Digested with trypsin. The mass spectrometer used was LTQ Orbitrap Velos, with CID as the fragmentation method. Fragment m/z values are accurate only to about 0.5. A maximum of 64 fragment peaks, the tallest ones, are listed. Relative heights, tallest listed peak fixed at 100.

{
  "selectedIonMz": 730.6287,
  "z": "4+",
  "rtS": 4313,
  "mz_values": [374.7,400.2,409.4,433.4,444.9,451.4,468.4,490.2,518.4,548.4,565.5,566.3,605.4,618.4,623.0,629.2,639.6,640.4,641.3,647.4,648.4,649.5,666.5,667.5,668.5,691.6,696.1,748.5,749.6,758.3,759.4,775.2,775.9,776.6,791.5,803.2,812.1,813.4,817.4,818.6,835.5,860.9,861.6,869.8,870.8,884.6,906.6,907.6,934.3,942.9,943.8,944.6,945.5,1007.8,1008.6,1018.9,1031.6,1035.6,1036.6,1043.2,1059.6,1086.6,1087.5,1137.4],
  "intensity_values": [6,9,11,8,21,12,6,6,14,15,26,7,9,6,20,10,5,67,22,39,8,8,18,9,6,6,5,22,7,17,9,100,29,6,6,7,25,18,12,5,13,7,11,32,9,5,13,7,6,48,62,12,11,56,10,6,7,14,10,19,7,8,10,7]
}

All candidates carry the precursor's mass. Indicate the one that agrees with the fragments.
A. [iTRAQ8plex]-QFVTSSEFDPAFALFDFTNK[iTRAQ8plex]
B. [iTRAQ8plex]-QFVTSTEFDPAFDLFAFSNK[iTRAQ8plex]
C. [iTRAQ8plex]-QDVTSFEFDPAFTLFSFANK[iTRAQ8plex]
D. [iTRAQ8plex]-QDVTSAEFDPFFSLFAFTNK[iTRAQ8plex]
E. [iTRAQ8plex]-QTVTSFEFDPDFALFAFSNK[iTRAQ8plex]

[iTRAQ8plex]-QDVTSAEFDPFFSLFAFTNK[iTRAQ8plex], labeled D. Matched ions (b and y): 5 for A, 6 for B, 11 for C, 20 for D and 5 for E.

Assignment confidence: 0.99
Peak identities: 451.4 -> y(1), 548.4 -> b(2), 565.5 -> y(2), 566.3 -> y(2) isotope, 647.4 -> b(3), 649.5 -> b(9)++ or y(3)-NH3, 666.5 -> y(3), 667.5 -> y(3) isotope, 748.5 -> b(4), 749.6 -> b(4) isotope, 812.1 -> y(11)++, 813.4 -> y(4), 817.4 -> b(5)-H2O, 818.6 -> b(5)-H2O isotope, 835.5 -> b(5), 869.8 -> y(12)++, 884.6 -> y(5), 906.6 -> b(6), 907.6 -> b(6) isotope, 942.9 -> y(13)++, 1007.8 -> y(14)++, 1031.6 -> y(6), 1035.6 -> b(7), 1036.6 -> b(7) isotope, 1043.2 -> y(15)++, 1086.6 -> y(16)++, 1137.4 -> y(17)++